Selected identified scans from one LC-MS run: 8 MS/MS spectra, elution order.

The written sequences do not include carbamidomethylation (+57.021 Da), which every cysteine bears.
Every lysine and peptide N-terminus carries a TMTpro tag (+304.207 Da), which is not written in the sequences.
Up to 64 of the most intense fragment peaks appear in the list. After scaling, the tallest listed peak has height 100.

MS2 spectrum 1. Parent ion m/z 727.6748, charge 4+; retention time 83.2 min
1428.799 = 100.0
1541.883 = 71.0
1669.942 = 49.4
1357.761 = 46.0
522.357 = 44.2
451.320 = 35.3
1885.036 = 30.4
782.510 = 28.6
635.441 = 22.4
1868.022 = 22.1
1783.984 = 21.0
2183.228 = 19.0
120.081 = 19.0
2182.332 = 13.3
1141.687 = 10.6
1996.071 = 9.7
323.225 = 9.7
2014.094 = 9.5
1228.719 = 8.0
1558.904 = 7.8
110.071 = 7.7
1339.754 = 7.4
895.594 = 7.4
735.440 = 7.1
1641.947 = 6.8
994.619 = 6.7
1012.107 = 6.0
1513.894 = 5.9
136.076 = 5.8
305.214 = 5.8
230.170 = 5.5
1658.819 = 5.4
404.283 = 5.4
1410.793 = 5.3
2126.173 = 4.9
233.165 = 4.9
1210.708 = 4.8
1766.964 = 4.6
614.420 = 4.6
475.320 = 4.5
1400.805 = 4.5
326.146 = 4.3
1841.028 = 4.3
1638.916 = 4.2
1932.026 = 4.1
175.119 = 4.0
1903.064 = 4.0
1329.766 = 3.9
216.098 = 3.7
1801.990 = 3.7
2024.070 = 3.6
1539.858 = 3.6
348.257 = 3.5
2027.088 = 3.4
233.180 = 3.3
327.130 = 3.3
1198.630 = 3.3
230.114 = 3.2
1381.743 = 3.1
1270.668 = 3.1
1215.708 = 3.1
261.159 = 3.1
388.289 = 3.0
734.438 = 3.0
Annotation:
- y1 +K, 451.320
- y2 +A, 522.357
- y3 +L, 635.441
- y4 +F, 782.510
- y5 +I, 895.594
- b3 +KEQ, 994.619
- b4 +F, 1141.687
- b5 +S, 1228.719
- b6 +E, 1357.761
- b7 +A, 1428.799
- b8 +L, 1541.883
- b9 +Q, 1669.942
- b10 +N, 1783.984
- b11 +T, 1885.036
- b13 +QI, 2126.173
- b5-H2O, 1210.708
- b6-H2O, 1339.754
- b7-H2O, 1410.793
- b11-NH3, 1868.022
- b12-NH3, 1996.071
- a6, 1329.766
- a7, 1400.805
- a8, 1513.894
- a9, 1641.947
- int NT, 216.098
- int TQ, 230.114
- int IF-CO, 233.165
- int IF, 261.159
- F immonium, 120.081
- cleaved tag, 305.214
Match: KEQFSEALQNTQIFLAK
Estimated confidence: 99%
Competing matches: none

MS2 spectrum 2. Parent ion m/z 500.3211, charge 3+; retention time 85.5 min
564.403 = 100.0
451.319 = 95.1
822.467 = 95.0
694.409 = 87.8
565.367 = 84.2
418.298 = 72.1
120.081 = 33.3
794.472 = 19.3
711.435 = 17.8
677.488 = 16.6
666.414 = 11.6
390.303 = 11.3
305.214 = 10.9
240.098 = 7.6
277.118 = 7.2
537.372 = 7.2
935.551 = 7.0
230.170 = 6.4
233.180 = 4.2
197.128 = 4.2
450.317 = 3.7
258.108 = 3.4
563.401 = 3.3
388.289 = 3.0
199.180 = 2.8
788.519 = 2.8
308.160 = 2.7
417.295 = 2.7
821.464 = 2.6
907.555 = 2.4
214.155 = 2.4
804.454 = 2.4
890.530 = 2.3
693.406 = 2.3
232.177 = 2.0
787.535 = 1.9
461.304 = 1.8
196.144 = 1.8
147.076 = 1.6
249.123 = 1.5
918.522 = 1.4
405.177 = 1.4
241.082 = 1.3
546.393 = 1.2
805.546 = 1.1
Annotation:
- y1 +K, 451.319
- y2 +L, 564.403
- y3 +I, 677.488
- y4 +Q, 805.546
- b1 +L, 418.298
- b2 +F, 565.367
- b3 +E, 694.409
- b4 +Q, 822.467
- b5 +I, 935.551
- y2-H2O, 546.393
- y4-H2O, 787.535
- y4-NH3, 788.519
- b4-H2O, 804.454
- b5-NH3, 918.522
- a1, 390.303
- a2, 537.372
- a3, 666.414
- a4, 794.472
- a5, 907.555
- int EQ-H2O, 240.098
- int FE-CO, 249.123
- int EQ, 258.108
- int FE, 277.118
- int FEQ, 405.177
- F immonium, 120.081
- cleaved tag, 305.214
Match: LFEQILK
Estimated confidence: 99%
Competing matches: none

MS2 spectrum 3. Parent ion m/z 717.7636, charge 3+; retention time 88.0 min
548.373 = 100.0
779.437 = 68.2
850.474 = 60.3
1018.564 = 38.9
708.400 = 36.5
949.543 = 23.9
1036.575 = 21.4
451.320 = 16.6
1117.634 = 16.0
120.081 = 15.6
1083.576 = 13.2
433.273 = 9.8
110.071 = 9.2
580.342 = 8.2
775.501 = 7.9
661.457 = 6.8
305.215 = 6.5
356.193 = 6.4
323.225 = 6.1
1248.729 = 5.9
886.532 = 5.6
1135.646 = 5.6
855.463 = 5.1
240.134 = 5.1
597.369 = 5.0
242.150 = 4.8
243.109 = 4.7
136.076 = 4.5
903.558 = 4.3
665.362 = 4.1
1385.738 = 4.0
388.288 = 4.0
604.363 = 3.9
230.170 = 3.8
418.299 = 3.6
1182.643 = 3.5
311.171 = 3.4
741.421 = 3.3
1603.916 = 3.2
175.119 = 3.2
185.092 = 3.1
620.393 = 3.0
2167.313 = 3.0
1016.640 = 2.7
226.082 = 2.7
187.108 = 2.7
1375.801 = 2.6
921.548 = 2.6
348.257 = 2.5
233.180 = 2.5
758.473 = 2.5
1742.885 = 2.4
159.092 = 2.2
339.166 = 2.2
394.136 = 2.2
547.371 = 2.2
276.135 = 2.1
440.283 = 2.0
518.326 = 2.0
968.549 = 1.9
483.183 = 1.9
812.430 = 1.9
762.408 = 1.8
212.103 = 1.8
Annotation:
- y1 +K, 451.320
- y2 +P, 548.373
- y3 +L, 661.457
- y4 +N, 775.501
- y5 +Q, 903.558
- y6 +I, 1016.640
- b1 +Q, 433.273
- b2 +F, 580.342
- b3 +Q, 708.400
- b4 +A, 779.437
- b5 +A, 850.474
- b6 +V, 949.543
- b7 +S, 1036.575
- b8 +V, 1135.646
- b9 +I, 1248.729
- b12 +QNL, 1603.916
- y4-NH3, 758.473
- y5-NH3, 886.532
- b4-NH3, 762.408
- b7-H2O, 1018.564
- b8-H2O, 1117.634
- a6, 921.548
- int VS, 187.108
- int IQ, 242.150
- int QN, 243.109
- int FQ, 276.135
- int IQN, 356.193
- F immonium, 120.081
- cleaved tag, 305.215
Match: QFQAAVSVIQNLPK
Estimated confidence: 99%
Competing matches: none

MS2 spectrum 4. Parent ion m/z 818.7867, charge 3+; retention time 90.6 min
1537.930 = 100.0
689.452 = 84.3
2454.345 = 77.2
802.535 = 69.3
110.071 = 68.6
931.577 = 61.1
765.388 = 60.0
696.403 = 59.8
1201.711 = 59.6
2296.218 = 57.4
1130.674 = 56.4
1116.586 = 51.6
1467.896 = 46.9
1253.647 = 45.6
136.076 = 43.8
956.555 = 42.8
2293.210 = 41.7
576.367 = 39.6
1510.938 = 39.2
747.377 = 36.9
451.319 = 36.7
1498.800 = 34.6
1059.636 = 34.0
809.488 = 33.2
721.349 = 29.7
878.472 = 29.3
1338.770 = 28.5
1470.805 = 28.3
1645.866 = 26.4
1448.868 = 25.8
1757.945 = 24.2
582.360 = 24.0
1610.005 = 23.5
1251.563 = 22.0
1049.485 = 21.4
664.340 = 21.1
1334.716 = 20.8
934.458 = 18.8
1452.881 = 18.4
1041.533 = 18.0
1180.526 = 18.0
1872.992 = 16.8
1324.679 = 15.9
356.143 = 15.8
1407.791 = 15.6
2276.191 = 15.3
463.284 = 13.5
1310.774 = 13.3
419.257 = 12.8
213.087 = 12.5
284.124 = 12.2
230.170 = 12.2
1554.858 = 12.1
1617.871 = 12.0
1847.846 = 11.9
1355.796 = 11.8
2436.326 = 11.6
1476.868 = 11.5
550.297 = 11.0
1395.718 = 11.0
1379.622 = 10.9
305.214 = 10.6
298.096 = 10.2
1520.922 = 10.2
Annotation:
- y1 +K, 451.319
- y2 +M, 582.360
- y3 +N, 696.403
- y4 +I, 809.488
- y5 +F, 956.555
- y6 +C, 1116.586
- y7 +H, 1253.647
- y8 +A, 1324.679
- y9 +A, 1395.718
- b2 +SA, 463.284
- b3 +L, 576.367
- b4 +L, 689.452
- b5 +L, 802.535
- b6 +E, 931.577
- b7 +Q, 1059.636
- b8 +A, 1130.674
- b9 +A, 1201.711
- b10 +H, 1338.770
- b11 +C, 1498.800
- b12 +F, 1645.866
- b14 +IN, 1872.992
- a10, 1310.774
- a11, 1470.805
- a12, 1617.871
- precursor, 2454.345
- int HC, 298.096
- H immonium, 110.071
- cleaved tag, 305.214
Match: SALLLEQAAHCFINMK
Estimated confidence: 99%
Competing matches: none

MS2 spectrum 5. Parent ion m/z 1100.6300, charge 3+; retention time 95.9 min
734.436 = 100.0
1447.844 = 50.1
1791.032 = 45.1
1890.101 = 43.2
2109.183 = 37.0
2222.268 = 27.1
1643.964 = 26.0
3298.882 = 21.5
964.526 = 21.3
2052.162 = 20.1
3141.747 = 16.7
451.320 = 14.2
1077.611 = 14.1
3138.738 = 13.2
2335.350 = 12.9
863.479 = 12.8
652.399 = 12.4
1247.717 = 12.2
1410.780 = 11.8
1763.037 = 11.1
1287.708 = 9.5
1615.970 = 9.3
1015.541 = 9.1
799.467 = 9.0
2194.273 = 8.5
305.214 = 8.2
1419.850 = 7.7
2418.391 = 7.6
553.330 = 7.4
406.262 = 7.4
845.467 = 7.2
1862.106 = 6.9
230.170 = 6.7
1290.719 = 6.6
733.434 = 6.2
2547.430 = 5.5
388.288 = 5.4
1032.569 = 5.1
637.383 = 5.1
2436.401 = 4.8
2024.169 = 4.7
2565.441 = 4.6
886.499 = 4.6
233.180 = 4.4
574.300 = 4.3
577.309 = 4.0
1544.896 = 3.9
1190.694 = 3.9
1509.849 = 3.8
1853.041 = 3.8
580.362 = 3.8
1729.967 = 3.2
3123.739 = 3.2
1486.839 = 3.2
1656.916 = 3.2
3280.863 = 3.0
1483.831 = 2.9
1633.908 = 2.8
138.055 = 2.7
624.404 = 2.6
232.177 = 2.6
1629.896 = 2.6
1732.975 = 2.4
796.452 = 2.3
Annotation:
- y1 +K, 451.320
- y2 +E, 580.362
- y3 +G, 637.383
- y4 +P, 734.436
- y5 +E, 863.479
- y6 +T, 964.526
- y7 +L, 1077.611
- y8 +L, 1190.694
- y9 +G, 1247.717
- y10 +Y, 1410.780
- y11 +V, 1509.849
- y12 +F, 1656.916
- y14 +PV, 1853.041
- b1 +T, 406.262
- b2 +F, 553.330
- b3 +V, 652.399
- b4 +F, 799.467
- b5 +S, 886.499
- b6 +E, 1015.541
- b7 +K, 1447.844
- b8 +P, 1544.896
- b9 +V, 1643.964
- b10 +F, 1791.032
- b11 +V, 1890.101
- y5-H2O, 845.467
- a3, 624.404
- a7, 1419.850
- a9, 1615.970
- a10, 1763.037
- a11, 1862.106
- int FSEK, 796.452
- cleaved tag, 305.214
Match: TFVFSEKPVFVYGLLTEPGEK
Estimated confidence: 99%
Competing matches: none

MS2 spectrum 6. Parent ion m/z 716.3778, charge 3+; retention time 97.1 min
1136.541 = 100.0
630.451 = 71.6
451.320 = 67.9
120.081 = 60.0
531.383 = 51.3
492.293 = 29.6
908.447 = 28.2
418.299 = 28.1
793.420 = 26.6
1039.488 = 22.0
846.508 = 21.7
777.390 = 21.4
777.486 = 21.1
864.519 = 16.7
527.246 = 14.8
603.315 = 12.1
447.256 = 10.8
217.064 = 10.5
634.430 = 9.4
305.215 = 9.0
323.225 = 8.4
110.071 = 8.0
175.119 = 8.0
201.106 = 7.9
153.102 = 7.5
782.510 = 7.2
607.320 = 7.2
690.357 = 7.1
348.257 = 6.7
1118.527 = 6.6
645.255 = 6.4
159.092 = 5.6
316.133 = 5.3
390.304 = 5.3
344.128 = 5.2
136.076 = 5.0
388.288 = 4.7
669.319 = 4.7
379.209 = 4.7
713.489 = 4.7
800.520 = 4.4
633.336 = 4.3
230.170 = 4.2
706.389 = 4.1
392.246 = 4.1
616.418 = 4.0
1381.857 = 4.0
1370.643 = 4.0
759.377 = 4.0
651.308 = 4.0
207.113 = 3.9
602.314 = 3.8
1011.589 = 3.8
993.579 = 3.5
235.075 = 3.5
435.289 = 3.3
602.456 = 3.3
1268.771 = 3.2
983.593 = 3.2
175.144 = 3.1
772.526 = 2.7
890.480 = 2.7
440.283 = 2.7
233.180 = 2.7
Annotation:
- y1 +R, 175.119
- y3 +GF, 379.209
- y4 +I, 492.293
- y5 +D, 607.320
- y6 +V, 706.389
- y7 +S, 793.420
- y8 +D, 908.447
- y9 +M, 1039.488
- y10 +P, 1136.541
- y12 +SF, 1370.643
- b1 +I, 418.299
- b2 +I, 531.383
- b3 +V, 630.451
- b4 +M(+15.99), 777.486
- b5 +S, 864.519
- b6 +F, 1011.589
- y10-H2O, 1118.527
- b4-CH4SO, 713.489
- b5-CH4SO, 800.520
- b5-H2O, 846.508
- b6-H2O, 993.579
- a1, 390.304
- a3, 602.456
- a6, 983.593
- int M(+15.99)S-H2O, 217.064
- int M(+15.99)S, 235.075
- int PMD, 344.128
- int PMDSVD, 645.255
- F immonium, 120.081
- cleaved tag, 305.215
Match: IIVM(+15.99)SFPMDSVDIGFR
Estimated confidence: 99%
Competing matches: none

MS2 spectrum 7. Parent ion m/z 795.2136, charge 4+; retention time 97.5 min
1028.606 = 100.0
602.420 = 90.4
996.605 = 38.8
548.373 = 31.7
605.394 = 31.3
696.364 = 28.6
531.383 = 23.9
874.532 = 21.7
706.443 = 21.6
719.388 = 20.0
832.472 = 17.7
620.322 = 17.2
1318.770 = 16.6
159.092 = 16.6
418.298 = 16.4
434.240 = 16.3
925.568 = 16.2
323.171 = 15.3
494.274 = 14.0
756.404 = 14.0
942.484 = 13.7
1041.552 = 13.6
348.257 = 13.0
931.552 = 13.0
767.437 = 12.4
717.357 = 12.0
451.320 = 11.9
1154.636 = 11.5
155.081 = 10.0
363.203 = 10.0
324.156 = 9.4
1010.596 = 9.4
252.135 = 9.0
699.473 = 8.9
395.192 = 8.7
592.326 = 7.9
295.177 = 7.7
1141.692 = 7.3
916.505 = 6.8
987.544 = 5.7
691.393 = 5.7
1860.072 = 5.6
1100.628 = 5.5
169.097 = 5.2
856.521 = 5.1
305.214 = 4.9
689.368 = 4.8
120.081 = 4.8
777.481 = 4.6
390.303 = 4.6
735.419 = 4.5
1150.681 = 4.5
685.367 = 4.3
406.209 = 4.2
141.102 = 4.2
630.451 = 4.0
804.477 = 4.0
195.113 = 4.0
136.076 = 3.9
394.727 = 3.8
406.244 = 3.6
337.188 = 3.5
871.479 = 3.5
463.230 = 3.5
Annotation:
- y1 +K, 451.320
- y2 +P, 548.373
- y3 +G, 605.394
- y4 +T, 706.443
- y5 +A, 777.481
- y6 +P, 874.532
- y7 +G, 931.552
- y8 +P, 1028.606
- y9 +I, 1141.692
- y16, 1860.072
- b1 +L, 418.298
- b2 +L, 531.383
- b3 +A, 602.420
- b4 +P, 699.473
- b6 +PE, 925.568
- b7 +A, 996.605
- b9 +PG, 1150.681
- b11 +PA, 1318.770
- y6-H2O, 856.521
- y8-H2O, 1010.596
- a1, 390.303
- int AP-CO, 141.102
- int PG, 155.081
- int AP, 169.097
- int PP, 195.113
- int PGP, 252.135
- int APGP, 323.171
- int PPE, 324.156
- int PPAA, 337.188
- int PAPP, 363.203
- int APPE, 395.192
- int PPPAA, 434.240
- int PPPAAW, 620.322
- W immonium, 159.092
- cleaved tag, 305.214
Match: LLAPPEAPGPAPPPAAWVIPGPATGPK
Estimated confidence: 99%
Competing matches: none

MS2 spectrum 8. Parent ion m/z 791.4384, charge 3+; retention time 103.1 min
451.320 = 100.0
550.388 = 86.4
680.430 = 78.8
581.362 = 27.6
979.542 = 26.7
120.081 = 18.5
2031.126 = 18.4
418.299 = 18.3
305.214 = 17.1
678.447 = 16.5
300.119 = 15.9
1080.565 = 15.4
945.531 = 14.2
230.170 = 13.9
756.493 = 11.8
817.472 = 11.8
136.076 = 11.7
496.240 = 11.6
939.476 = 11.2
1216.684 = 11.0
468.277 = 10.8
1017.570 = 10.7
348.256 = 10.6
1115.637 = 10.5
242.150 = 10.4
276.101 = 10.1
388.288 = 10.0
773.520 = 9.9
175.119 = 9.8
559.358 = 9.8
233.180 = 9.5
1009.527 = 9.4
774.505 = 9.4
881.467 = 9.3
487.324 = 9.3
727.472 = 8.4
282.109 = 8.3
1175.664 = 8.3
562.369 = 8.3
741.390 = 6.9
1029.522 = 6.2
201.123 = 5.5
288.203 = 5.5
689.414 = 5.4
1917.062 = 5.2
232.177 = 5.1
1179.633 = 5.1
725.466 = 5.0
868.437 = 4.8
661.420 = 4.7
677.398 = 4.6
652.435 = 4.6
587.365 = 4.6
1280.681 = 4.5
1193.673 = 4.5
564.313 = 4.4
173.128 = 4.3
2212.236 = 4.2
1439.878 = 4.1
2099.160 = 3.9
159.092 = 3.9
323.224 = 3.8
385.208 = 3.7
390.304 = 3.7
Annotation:
- y1 +R, 175.119
- y2 +I, 288.203
- y4 +WI, 587.365
- y6 +FM(+15.99), 881.467
- y7 +Q, 1009.527
- y8 +A, 1080.565
- y9 +V, 1179.633
- y10 +T, 1280.681
- b1 +Y, 468.277
- b2 +L, 581.362
- b3 +V, 680.430
- b6 +PSD, 979.542
- b8 +IT, 1193.673
- y6-CH4SO, 817.472
- y7-CH4SO, 945.531
- y9-CH4SO, 1115.637
- y10-CH4SO, 1216.684
- b8-H2O, 1175.664
- a3, 652.435
- int PSD-H2O, 282.109
- int PSD, 300.119
- F immonium, 120.081
- Y immonium, 136.076
- W immonium, 159.092
- cleaved tag, 305.214
Match: YLVPSDITVAQFM(+15.99)WIIR
Estimated confidence: 99%
Competing matches: none

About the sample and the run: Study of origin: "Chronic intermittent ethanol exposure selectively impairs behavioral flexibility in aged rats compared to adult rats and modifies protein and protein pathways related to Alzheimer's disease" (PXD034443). The sample under study is from Rattus norvegicus. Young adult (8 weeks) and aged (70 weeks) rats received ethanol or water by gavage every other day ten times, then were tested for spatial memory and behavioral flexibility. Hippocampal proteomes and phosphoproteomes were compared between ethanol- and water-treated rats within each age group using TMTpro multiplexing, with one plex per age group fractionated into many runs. Sample conditions: material: hippocampus; time: aged (70 weeks old at start); tmt mix: ethanol gavage and water gavage rats; fraction: 18. Enzyme used for proteolysis: trypsin. The measurements were made on Q Exactive HF.